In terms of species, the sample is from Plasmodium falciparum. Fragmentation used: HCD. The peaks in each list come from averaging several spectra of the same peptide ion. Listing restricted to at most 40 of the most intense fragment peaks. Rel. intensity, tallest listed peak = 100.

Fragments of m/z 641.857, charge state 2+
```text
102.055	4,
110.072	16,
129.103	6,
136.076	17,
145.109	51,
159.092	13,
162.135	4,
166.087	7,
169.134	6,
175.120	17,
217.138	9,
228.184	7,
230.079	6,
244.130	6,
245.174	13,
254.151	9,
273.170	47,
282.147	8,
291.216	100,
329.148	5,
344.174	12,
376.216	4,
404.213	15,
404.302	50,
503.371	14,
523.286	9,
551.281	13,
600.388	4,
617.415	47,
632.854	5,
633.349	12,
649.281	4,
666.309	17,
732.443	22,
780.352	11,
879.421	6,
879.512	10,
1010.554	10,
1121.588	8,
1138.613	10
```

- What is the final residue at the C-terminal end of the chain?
  Lysine, i.e. K.

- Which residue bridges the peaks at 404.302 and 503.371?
  For a gap of 99.069, the match is valine (V), with residue mass 99.068.

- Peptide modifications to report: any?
  Reportable modification: yes; an iTRAQ 4-plex tag on the N-terminus and an iTRAQ 4-plex tag on K8.

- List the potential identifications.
  1) (+144.10)-EMFNNVLK(+144.10) 0.99

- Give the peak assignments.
  imm. E = 102.055 | intact tag = 145.109 | y1 = 291.216 | y2 = 404.302 | y3 = 503.371 | y4-17 = 600.388 | y4 = 617.415 | prec-18(2+) = 632.854 | prec-17(2+) = 633.349 | b4-17 = 649.281 | b4 = 666.309 | b5 = 780.352 | b6 = 879.421

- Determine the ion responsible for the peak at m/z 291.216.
  The peak at m/z 291.216 comes from y1, that is, the last residue (K), charge 1+.

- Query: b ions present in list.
  b4, b5 and b6.